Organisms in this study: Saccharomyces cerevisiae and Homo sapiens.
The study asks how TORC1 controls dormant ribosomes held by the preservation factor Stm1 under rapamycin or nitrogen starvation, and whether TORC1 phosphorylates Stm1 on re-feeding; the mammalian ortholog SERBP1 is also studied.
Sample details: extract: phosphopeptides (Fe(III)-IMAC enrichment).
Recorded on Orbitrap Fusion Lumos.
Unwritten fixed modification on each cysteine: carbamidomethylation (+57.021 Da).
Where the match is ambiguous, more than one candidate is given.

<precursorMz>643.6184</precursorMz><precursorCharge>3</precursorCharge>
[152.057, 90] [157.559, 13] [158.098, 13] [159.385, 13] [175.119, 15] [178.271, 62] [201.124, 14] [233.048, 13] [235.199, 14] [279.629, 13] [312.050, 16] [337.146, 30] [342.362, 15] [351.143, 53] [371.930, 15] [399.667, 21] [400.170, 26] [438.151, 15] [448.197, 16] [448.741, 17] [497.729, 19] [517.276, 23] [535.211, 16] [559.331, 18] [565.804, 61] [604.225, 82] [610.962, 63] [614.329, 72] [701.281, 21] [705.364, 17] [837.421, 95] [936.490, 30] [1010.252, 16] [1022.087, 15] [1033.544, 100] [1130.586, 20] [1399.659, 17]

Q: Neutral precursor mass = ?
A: Applying (m/z − 1.00728) × 3 yields 1927.833 Da.

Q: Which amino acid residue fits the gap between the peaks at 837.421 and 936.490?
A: The gap comes to 99.069. The residue that fits is valine (V), residue mass 99.068.

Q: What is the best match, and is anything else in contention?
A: NRS(ph)PS(ph)PPPVYDAQGKR
ID confidence: very high, 99%

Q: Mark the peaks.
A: 175.119 [y1] | 559.331 [y5] | 837.421 [y7] | 936.490 [y8] | 1033.544 [y9] | 517.276 [y9²⁺] | 565.804 [y10²⁺] | 614.329 [y11²⁺] | 438.151 [b3] | 604.225 [b5-H3PO4] | 701.281 [b6-H3PO4] | 351.143 [b6-H3PO4²⁺] | 399.667 [b7-H3PO4²⁺] | 448.197 [b8-H3PO4²⁺] | 497.729 [b9-H3PO4²⁺] | 610.962 [prec-H3PO4³⁺]

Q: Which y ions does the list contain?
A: y1, y5, y7, y8, y9, y10 and y11.

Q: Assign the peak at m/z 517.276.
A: Identity of m/z 517.276: y9²⁺ - the last 9 residues (PVYDAQGKR), charge 2+.

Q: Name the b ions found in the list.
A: b3.

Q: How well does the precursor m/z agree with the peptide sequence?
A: The calculated m/z equals 643.6187; accordingly, the error equals -0.5 ppm.